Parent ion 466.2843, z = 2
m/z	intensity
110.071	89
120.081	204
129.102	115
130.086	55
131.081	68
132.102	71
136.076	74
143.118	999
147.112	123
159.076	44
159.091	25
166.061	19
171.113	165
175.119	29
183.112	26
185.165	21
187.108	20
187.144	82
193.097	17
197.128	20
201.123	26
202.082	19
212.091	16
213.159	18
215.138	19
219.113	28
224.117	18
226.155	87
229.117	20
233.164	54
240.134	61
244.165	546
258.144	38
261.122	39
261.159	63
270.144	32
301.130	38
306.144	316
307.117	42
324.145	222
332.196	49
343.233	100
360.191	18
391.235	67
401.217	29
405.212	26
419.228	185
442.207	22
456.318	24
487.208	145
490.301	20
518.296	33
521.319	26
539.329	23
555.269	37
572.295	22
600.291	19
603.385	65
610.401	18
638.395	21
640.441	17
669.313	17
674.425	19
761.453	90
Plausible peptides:
* GISAFIVPK, very high
Formula: C45H74N10O11
Mass error: +0.2 ppm
Bond coverage: 7 of 8
Residues the ladder does not order: G1-I2
Peaks accounted for:
  147.112 y1+
  244.165 y2+
  343.233 y3+
  456.318 y4+
  603.385 y5+
  674.425 y6+
  761.453 y7+
  171.113 b2+
  258.144 b3+
  129.102 y1-H2O+
  130.086 y1-NH3+
  226.155 y2-H2O+
  240.134 b3-H2O+
  143.118 a2+
  131.081 internal SA-CO
  159.076 internal SA
  183.112 internal IS-H2O
  185.165 internal IV-CO
  197.128 internal VP
  201.123 internal IS
  213.159 internal IV
  219.113 internal AF
  233.164 internal FI-CO
  261.159 internal FI
  306.144 internal SAF
  332.196 internal AFI
  419.228 internal ISAF
  120.081 imm(F)

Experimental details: Organisms in this study: Spodoptera frugiperda and Trichoplusia ni. The sample: strain: Sf21; material: cells; extract: tryptic peptides, high pH reversed-phase prefractionated; method: MaxQuant Andromeda peak list, HCD FTMS. Cleavage enzyme: trypsin. Where isotope peaks gave a fragment's charge, it was converted to its singly charged m/z.